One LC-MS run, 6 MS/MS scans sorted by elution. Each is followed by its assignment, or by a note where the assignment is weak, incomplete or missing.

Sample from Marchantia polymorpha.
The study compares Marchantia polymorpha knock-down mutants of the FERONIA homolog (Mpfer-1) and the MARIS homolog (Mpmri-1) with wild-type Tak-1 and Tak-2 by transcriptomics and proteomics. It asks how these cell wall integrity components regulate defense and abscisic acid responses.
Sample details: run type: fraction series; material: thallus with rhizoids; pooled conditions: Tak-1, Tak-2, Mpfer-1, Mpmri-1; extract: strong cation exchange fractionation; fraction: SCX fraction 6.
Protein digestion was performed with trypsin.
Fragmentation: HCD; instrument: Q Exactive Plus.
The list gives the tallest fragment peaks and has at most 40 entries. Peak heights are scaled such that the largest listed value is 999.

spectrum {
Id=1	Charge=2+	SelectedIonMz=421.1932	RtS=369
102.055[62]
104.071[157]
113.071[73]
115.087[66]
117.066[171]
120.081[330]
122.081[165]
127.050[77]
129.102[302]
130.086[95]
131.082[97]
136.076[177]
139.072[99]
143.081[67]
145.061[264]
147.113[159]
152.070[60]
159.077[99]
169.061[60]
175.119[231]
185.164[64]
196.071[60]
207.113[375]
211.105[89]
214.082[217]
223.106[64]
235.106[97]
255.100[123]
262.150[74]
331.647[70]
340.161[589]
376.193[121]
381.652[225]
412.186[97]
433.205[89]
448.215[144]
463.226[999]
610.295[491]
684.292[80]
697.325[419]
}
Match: GSSFSNSR
Certainty: 98%
Elemental formula: C33H52N12O14
Matched peaks: 463.226 = y4 | 340.161 = y6-H2O^2 | 610.295 = y5 | 697.325 = y6 | 207.113 = internal SF-CO | 120.081 = imm. F | 145.061 = b2 | 175.119 = y1 | 214.082 = b3-H2O | 117.066 = a2 | 376.193 = y3 | 412.186 = parent-H2O^2 | 235.106 = internal SF | 127.050 = b2-H2O | 262.150 = y2

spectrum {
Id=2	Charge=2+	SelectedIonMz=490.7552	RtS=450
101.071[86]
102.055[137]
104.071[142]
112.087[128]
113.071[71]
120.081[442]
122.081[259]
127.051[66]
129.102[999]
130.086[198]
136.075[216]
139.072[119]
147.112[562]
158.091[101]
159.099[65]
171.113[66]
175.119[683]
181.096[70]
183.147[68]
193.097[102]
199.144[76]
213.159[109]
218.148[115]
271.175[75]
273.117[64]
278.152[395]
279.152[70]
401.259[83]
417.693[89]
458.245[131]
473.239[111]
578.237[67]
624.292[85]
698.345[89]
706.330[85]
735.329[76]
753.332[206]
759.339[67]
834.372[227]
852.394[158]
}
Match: KVEADYQK
Certainty: 95%
Elemental formula: C43H69N11O15
Matched peaks: 129.102 = y1-H2O | 147.112 = y1 | 136.075 = imm. Y | 753.332 = y6 | 130.086 = y1-NH3 | 852.394 = y7 | 102.055 = imm. E | 417.693 = b7^2 | 101.071 = imm. Q | 706.330 = b6 | 624.292 = y5 | 735.329 = y6-H2O

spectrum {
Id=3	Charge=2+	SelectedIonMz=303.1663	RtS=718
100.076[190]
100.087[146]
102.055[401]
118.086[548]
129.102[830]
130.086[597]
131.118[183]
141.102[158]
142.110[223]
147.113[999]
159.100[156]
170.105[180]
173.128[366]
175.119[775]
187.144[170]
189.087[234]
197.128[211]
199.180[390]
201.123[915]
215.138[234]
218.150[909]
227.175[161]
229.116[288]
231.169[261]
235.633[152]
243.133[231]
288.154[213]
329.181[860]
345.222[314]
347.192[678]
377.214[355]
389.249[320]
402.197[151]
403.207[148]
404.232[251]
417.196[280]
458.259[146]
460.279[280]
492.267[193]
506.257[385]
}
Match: no confident match

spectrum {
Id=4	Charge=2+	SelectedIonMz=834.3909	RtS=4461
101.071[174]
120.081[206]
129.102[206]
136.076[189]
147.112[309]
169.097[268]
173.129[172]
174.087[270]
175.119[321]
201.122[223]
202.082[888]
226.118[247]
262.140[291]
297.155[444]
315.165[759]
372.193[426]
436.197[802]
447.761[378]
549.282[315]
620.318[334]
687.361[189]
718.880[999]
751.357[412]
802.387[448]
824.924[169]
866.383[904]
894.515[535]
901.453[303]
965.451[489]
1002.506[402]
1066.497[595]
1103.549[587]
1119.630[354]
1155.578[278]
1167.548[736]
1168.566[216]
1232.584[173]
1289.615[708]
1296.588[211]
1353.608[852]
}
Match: NSLGETTVDMAIGGM(ox)R
Certainty: 99%
Elemental formula: C66H114N20O26S2
Matched peaks: 866.383 = y8 | 202.082 = b2 | 1353.608 = y13 | 436.197 = y4 | 315.165 = b3 | 1167.548 = y11 | 1289.615 = b13 | 1066.497 = y10 | 1103.549 = y11-CH4SO | 965.451 = y9 | 802.387 = b8 | 297.155 = b3-H2O | 751.357 = y7 | 1002.506 = y10-CH4SO | 620.318 = y6 | 175.119 = y1 | 549.282 = y5 | 901.453 = y9-CH4SO | 174.087 = a2 | 201.122 = internal SL | 1296.588 = y12 | 687.361 = y7-CH4SO | 1232.584 = b12 | 173.129 = internal SL-CO

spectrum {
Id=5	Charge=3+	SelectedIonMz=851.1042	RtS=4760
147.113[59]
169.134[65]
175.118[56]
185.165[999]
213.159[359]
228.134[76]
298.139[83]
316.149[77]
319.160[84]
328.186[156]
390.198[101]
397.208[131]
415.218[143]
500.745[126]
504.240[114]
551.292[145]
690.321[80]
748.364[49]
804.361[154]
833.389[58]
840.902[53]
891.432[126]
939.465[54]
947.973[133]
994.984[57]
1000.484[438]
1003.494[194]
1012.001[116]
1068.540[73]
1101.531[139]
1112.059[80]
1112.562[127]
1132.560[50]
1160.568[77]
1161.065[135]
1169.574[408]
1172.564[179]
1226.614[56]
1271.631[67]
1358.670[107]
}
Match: no confident match

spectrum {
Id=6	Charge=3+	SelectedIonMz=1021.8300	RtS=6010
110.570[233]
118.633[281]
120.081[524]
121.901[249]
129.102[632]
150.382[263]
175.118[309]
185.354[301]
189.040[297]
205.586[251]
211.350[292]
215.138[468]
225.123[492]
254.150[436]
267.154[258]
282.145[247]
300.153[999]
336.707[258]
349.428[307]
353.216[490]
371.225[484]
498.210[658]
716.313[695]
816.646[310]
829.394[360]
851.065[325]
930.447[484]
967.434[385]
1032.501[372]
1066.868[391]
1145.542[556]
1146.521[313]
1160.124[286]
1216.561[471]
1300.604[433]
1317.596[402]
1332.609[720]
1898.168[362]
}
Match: none found